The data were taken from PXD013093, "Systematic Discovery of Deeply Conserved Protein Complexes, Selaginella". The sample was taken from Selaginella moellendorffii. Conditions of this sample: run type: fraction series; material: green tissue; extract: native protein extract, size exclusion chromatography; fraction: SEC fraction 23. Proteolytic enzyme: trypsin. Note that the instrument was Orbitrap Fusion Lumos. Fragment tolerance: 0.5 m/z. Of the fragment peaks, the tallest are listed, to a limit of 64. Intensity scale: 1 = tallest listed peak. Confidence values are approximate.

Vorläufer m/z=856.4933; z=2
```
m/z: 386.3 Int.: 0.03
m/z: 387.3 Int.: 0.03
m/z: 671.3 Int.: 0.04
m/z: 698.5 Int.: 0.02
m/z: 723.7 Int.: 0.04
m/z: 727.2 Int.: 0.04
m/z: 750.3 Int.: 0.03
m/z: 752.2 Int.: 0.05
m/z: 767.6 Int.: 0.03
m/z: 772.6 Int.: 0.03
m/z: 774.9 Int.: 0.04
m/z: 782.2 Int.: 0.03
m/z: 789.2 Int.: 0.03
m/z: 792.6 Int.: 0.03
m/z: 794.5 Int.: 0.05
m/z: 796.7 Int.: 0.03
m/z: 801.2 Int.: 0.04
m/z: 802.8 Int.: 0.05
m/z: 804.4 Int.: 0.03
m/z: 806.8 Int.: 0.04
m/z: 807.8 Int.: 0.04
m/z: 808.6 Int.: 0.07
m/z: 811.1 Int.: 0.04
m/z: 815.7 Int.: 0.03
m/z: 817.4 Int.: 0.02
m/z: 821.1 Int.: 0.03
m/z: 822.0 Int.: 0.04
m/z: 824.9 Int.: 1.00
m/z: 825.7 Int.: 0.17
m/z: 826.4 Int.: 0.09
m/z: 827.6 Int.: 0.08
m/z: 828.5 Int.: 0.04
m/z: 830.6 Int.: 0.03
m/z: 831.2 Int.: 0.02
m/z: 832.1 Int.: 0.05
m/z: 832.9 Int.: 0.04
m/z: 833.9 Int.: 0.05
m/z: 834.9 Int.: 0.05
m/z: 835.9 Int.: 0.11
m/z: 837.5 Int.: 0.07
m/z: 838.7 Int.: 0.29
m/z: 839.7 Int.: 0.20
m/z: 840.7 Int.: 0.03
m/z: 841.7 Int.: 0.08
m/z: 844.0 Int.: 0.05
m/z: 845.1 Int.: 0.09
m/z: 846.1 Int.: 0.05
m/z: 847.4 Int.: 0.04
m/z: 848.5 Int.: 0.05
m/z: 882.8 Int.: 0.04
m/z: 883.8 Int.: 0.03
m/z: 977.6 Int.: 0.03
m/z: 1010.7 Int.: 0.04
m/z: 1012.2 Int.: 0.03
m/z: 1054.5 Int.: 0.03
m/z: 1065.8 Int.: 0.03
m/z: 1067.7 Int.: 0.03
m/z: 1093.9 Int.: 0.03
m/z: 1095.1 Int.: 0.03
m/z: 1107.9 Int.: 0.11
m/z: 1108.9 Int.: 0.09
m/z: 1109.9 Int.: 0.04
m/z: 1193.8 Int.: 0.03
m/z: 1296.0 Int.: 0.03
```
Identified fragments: 1010.7 -> y10+, 1107.9 -> y11+, 830.6 -> b8+, 1108.9 -> y11+ 13C
Candidates: {"VAM(+15.99)VSTPKPGAGQVLLK": "good, 90%"}
Share of listed intensity explained: 6% | Backbone bonds with an ion: 3 of 16 | Measured neutral mass: 1710.972 Da